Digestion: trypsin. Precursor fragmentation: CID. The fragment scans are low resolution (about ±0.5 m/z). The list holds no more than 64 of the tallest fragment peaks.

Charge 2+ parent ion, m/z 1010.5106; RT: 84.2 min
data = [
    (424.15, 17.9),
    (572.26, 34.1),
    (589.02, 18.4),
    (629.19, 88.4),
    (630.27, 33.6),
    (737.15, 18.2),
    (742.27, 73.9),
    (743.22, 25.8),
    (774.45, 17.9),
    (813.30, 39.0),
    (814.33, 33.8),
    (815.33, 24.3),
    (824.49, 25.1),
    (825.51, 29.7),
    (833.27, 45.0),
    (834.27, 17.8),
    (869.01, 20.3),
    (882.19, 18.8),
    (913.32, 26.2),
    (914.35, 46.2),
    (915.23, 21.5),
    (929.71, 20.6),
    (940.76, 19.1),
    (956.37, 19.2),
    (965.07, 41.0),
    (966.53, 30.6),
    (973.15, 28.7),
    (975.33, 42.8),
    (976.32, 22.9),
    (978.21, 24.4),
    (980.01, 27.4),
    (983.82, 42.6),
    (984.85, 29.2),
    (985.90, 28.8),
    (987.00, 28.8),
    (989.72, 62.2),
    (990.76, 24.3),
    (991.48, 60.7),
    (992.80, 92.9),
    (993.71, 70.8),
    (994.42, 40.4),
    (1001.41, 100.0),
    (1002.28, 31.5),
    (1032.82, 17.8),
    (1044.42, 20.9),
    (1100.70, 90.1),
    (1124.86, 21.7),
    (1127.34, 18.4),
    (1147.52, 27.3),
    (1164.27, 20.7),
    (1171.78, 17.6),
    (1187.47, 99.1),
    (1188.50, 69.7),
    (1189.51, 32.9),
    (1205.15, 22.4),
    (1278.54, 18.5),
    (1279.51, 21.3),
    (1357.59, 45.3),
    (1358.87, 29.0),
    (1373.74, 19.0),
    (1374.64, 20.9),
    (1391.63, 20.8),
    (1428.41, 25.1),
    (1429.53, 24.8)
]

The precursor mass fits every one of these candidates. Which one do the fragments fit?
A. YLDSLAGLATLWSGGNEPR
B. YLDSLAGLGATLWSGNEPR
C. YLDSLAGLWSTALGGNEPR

The answer is C. Per candidate, the matched b and y ions number 8 for A, 6 for B and 13 for C.

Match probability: 99%
Annotation: 572.26 [y(5)], 629.19 [y(6)], 742.27 [y(7)], 813.30 [y(8)], 914.35 [y(9)], 1187.47 [y(11)], 1357.59 [y(13)], 833.27 [b(8)], 1278.54 [b(12)], 1391.63 [b(13)], 630.27 [y(6) iso1], 743.22 [y(7) iso1], 834.27 [b(8) iso1], 915.23 [y(9) iso1], 1188.50 [y(11) iso1]